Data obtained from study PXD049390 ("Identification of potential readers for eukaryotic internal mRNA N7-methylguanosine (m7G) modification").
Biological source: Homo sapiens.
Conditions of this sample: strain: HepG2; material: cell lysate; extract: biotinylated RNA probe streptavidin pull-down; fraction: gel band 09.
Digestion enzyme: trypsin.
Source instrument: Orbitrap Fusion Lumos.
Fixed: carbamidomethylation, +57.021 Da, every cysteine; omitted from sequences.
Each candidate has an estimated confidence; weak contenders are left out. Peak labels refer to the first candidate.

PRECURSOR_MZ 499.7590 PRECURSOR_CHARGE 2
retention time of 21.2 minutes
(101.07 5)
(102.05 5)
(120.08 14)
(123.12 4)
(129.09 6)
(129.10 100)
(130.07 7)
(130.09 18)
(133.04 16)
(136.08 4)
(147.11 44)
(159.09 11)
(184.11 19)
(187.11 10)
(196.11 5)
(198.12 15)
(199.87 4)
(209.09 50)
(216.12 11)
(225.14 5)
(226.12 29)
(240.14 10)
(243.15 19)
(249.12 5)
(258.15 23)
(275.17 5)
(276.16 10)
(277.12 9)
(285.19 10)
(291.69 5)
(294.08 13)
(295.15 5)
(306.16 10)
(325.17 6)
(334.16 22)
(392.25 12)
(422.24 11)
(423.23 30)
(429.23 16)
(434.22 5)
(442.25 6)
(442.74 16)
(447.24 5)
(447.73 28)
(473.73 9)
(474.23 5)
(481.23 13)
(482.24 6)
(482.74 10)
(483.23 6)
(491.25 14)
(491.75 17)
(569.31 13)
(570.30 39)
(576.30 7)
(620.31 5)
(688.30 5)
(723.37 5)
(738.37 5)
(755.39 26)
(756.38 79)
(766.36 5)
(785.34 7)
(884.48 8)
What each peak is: 147.11 (y1); 276.16 (y2); 423.23 (y3); 570.30 (y4); 756.38 (y5); 884.48 (y6); 442.74 (y6++); 243.15 (b2); 429.23 (b3); 576.30 (b4); 723.37 (b5); 129.10 (y1-H2O); 130.09 (y1-NH3); 258.15 (y2-H2O); 434.22 (y6-NH3++); 225.14 (b2-H2O); 226.12 (b2-NH3); 491.25 (p-NH3++); 481.23 (int. WFF); 120.08 (imm. F); 159.09 (imm. W); 491.75 (p-NH3++ isotope)
Hits:
#1 NKWFFQ[Deamidated]K - 0.99
Mods: deamidation on Q6
Theoretical neutral mass: 997.5022 Da
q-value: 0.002
Protein's organism: Homo sapiens
Measured neutral mass: 997.503 Da